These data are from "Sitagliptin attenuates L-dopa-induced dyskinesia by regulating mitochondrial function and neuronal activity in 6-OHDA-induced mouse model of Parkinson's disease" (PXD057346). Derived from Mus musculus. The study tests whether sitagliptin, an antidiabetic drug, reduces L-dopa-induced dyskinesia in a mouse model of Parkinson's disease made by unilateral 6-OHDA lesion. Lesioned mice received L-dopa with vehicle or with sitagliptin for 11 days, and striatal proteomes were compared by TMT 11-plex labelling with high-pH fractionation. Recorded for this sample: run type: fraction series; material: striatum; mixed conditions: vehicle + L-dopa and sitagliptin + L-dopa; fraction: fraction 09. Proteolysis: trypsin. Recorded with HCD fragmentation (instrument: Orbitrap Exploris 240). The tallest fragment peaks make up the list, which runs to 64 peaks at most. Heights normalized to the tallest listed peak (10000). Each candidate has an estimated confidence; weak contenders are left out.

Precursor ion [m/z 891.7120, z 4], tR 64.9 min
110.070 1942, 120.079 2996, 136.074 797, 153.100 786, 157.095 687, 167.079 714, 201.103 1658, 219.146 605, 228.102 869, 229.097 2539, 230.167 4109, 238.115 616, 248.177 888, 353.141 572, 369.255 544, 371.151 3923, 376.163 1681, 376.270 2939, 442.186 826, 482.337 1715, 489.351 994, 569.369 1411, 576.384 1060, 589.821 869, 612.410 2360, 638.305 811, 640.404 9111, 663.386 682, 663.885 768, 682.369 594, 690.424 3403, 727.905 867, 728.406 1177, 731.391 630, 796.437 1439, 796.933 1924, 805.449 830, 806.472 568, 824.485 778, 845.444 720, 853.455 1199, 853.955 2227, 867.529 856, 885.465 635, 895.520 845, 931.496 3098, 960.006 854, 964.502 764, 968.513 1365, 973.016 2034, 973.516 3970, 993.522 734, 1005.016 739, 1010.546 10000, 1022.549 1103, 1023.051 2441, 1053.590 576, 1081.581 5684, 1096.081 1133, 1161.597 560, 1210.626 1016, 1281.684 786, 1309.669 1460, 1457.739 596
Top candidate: RVIISAPSADAPMFVM[Oxidation]GVNHEK[TMT6plex]YDNSLK[TMT6plex]
Match confidence: confident, 98%
Close rivals: nothing close
PTMs: oxidation on M16, a TMT 6/10/11-plex tag on K22 and a TMT 6/10/11-plex tag on K28; Formula: C152[13C]8H257N39[15N]2O46S2; Calculated mass: 3562.8682 Da; Precursor error: -13.8 ppm; Cleavages seen: 22 of 27; Measured neutral mass: 3562.819 Da; Residues the ladder does not order: R1-I3, P7-S8, F14-V15, G17-V18
Annotated peaks: 376.270 (y1), 489.351 (y2), 576.384 (y3), 690.424 (y4), 805.449 (y5), 968.513 (y6), 663.386 (y7^2+), 727.905 (y8^2+), 796.437 (y9^2+), 853.455 (y10^2+), 931.496 (y12^2+), 1005.016 (y13^2+), 369.255 (b3), 482.337 (b4), 569.369 (b5), 640.404 (b6), 824.485 (b8), 895.520 (b9), 1010.546 (b10), 1081.581 (b11), 589.821 (b12^2+), 1309.669 (b13), 973.016 (y13-64^2+), 120.079 (b2-17^2+), 806.472 (b8-18), 993.522 (b10-17), 1161.597 (b12-17), 612.410 (a6), 867.529 (a9), 1053.590 (a11), 1281.684 (a13), 157.095 (internal-GV), 201.103 (internal-PM-28), 229.097 (internal-PM), 371.151 (internal-PSAD), 376.163 (internal-PMF), 442.186 (internal-PSADA), 110.070 (imm. H), 136.074 (imm. Y), 230.167 (tag ion), 663.885 (y7^2+ iso1), 728.406 (y8^2+ iso1), 796.933 (y9^2+ iso1), 853.955 (y10^2+ iso1), 973.516 (y13-64^2+ iso1)